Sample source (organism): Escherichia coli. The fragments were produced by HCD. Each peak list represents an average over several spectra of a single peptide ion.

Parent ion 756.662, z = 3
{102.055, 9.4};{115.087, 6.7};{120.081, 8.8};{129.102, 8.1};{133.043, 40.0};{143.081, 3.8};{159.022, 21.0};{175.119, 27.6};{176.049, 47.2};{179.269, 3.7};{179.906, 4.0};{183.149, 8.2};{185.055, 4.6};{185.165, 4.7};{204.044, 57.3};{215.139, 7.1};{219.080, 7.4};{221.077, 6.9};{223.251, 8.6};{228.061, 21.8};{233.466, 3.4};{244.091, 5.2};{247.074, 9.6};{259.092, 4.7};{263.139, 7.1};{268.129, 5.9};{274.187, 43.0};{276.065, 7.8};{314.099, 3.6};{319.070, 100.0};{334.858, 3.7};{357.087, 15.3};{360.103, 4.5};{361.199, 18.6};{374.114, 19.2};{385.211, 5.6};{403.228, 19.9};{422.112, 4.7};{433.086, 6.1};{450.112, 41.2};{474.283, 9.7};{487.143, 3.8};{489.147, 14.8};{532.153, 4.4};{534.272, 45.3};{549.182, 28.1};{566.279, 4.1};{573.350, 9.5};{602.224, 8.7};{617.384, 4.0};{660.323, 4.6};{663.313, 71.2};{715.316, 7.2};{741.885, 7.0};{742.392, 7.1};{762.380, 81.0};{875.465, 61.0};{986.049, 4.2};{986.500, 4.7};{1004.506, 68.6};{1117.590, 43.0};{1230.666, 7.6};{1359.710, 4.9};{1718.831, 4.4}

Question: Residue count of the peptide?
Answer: The peptide is 18 residues long.

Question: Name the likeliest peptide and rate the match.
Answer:
1. C(cam)DM(co2)VDDEELLELVEMEVR (99%)

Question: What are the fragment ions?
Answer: [(762.380, "y6"), (663.313, "y5"), (1004.506, "y8"), (875.465, "y7"), (534.272, "y4"), (274.187, "y2"), (1117.590, "y9"), (133.043, "a1"), (175.119, "y1"), (403.228, "y3"), (374.114, "internal-DEE"), (489.147, "internal-DDEE"), (102.055, "immonium E"), (276.065, "b2"), (1230.666, "y10"), (433.086, "b3-H2O"), (1359.710, "y11"), (259.092, "internal-EE"), (986.500, "y8-H2O"), (360.103, "internal-DDE"), (532.153, "b4-H2O")]

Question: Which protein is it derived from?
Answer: Elongation factor Tu 2 (tufB, P0CE48), residues 138 to 155; the same sequence is also encoded elsewhere (other genes: 1).